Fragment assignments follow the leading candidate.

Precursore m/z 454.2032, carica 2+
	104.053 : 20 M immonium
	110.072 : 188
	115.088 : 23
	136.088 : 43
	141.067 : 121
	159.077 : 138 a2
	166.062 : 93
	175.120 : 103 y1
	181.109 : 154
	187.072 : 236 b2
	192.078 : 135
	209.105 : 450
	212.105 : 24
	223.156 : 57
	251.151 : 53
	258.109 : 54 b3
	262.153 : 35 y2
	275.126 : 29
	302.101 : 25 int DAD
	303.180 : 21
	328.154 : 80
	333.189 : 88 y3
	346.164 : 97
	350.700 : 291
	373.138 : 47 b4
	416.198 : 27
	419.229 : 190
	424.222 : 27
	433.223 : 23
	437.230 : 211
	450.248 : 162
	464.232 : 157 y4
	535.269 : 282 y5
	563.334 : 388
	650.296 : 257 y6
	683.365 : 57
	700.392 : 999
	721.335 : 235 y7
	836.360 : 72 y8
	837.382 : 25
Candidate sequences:
  ADADAMASR (prob. 0.99)
Calculated monoisotopic mass: 906.3865 Da
Error: +5.9 ppm
Share of listed intensity explained: 31%
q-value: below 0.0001
Residues whose order the peaks leave open: none

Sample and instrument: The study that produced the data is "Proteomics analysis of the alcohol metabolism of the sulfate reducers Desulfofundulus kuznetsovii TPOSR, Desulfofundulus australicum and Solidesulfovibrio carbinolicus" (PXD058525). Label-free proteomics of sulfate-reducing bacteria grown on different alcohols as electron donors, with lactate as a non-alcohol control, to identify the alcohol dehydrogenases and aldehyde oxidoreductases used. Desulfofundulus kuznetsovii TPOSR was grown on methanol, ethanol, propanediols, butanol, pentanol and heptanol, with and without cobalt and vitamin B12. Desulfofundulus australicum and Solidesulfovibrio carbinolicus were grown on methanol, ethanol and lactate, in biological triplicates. Sample conditions: material: cells; genotype: wild type; treatment: electron donor: methanol; dose: 20 mM; medium: sulfate basal medium with cobalt and vitamin B12; time: mid-exponential phase. Enzyme: trypsin. The peptide ions were fragmented by HCD; the mass spectrometer was Orbitrap Exploris 480.